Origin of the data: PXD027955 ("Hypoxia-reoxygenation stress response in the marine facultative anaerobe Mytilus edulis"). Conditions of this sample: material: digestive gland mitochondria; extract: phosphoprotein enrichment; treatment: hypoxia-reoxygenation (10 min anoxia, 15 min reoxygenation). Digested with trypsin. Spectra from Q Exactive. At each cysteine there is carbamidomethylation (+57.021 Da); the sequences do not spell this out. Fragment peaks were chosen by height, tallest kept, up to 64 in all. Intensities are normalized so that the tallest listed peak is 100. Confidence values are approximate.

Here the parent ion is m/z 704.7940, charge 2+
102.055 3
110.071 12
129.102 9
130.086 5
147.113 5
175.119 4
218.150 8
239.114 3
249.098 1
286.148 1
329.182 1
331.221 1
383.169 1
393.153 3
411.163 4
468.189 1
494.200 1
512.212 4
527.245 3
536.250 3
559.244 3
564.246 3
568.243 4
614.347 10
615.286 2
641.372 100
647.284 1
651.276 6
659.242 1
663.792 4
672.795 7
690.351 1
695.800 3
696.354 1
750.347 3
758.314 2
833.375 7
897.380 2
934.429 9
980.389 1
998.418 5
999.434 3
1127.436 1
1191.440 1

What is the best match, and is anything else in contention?
DGTHTM[+15.9949]VSGCEAK
P(correct): 99%

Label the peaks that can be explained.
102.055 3 Imm-E
110.071 12 Imm-H
129.102 9 y1-H2O+
130.086 5 y1-NH3+
147.113 5 y1+
175.119 4 n/a
218.150 8 y2+
239.114 3 n/a
249.098 1 n/a
286.148 1 n/a
329.182 1 y3-H2O+
331.221 1 n/a
383.169 1 a4+
393.153 3 b4-H2O+
411.163 4 b4+
468.189 1 n/a
494.200 1 b5-H2O+
512.212 4 b5+
527.245 3 n/a
536.250 3 y10-CH4SO++
559.244 3 y10-H2O++
564.246 3 y5+
568.243 4 y10++
614.347 10 n/a
615.286 2 y12-CH4SO++
641.372 100 n/a
647.284 1 y12++
651.276 6 y6+
659.242 1 b6+
663.792 4 n/a
672.795 7 p-CH4SO++
690.351 1 n/a
695.800 3 p-H2O++
696.354 1 n/a
750.347 3 y7+
758.314 2 b7+
833.375 7 n/a
897.380 2 y8+
934.429 9 y9-CH4SO+
980.389 1 n/a
998.418 5 y9+
999.434 3 n/a
1127.436 1 b11-CH4SO+
1191.440 1 b11+